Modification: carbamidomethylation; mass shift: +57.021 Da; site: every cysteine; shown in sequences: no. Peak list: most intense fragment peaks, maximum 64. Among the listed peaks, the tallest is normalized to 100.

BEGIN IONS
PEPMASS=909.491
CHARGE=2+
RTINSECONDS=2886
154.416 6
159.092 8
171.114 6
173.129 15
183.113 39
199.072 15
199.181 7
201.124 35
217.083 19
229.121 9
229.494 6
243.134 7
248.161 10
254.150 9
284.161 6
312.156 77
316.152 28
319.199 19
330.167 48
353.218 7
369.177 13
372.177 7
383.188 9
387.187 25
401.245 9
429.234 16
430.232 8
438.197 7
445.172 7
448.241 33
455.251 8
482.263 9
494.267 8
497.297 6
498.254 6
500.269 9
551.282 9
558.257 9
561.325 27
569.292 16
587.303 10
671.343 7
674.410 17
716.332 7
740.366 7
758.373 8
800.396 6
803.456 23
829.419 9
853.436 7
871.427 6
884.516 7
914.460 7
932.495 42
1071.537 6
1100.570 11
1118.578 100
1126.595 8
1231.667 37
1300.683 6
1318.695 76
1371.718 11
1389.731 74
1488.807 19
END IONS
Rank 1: LSEVASLWEELLEATK (confidence 0.90)
Calculated mass: 1816.9458 Da
Matched intensity: 83%
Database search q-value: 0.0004
Matched peaks:
- 248.16: y2+
- 319.20: y3+
- 448.24: y4+
- 561.33: y5+
- 674.41: y6+
- 803.46: y7+
- 932.50: y8+
- 1118.58: y9+
- 1231.67: y10+
- 1318.70: y11+
- 1389.73: y12+
- 1488.81: y13+
- 201.12: b2+
- 330.17: b3+
- 429.23: b4+
- 500.27: b5+
- 587.30: b6+
- 430.23: y4-H2O+
- 1100.57: y9-H2O+
- 551.28: y9-NH3++
- 1300.68: y11-H2O+
- 1371.72: y12-H2O+
- 183.11: b2-H2O+
- 312.16: b3-H2O+
- 482.26: b5-H2O+
- 569.29: b6-H2O+
- 173.13: a2+
- 171.11: internal-VA
- 199.07: internal-SE-H2O
- 217.08: internal-SE
- 229.12: internal-EV
- 243.13: internal-EL
- 316.15: internal-SEV
- 372.18: internal-EEL
- 387.19: internal-SEVA
- 445.17: internal-WEE
- 558.26: internal-LWEE
- 159.09: immonium W

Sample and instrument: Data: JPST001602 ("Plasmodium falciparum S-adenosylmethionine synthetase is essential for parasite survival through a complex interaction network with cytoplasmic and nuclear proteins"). Sample conditions: organism: Plasmodium falciparum; strain: NF54; extract: streptavidin pull-down of biotinylated proteins; method: nanoLC-MS/MS Orbitrap Exploris 480 DDA positive mode. Digestion was done with trypsin. Peptides were fragmented with HCD.